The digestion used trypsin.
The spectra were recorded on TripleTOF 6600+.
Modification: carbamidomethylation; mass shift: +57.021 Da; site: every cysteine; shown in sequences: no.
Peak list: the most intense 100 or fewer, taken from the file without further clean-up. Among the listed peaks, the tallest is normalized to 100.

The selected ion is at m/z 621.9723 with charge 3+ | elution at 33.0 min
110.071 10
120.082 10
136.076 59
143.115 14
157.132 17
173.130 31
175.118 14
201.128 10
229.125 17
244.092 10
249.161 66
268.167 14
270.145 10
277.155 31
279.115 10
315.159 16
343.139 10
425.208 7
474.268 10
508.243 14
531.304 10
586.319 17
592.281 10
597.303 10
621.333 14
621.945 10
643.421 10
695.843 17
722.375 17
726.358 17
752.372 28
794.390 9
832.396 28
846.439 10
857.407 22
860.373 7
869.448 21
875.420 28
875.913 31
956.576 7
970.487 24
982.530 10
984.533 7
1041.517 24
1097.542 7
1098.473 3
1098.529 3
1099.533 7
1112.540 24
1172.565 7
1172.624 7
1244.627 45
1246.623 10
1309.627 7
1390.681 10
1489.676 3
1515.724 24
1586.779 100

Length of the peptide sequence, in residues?
The peptide has 16 residues.

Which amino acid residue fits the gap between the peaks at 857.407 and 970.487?
Spacing 113.080 -> leucine or isoleucine (L/I), residue mass 113.084.

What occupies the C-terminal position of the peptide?
It is arginine (R).

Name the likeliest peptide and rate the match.
LSCLFMAALMEDHGLR
Est. probability: 90%

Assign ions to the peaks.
[(110.07, "immonium H"), (120.08, "immonium F"), (173.13, "a2"), (175.12, "y1"), (201.13, "b2"), (343.14, "b3-18"), (597.30, "y5"), (695.84, "y12(2+)"), (726.36, "y6"), (752.37, "y13(2+)"), (832.40, "y14(2+)"), (857.41, "y7"), (970.49, "y8"), (1041.52, "y9"), (1112.54, "y10"), (1390.68, "y12")]

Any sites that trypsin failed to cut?
The peptide contains none.

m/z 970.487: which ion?
m/z 970.487 is identified as y8, representing the last 8 residues (LMEDHGLR), charge 1+.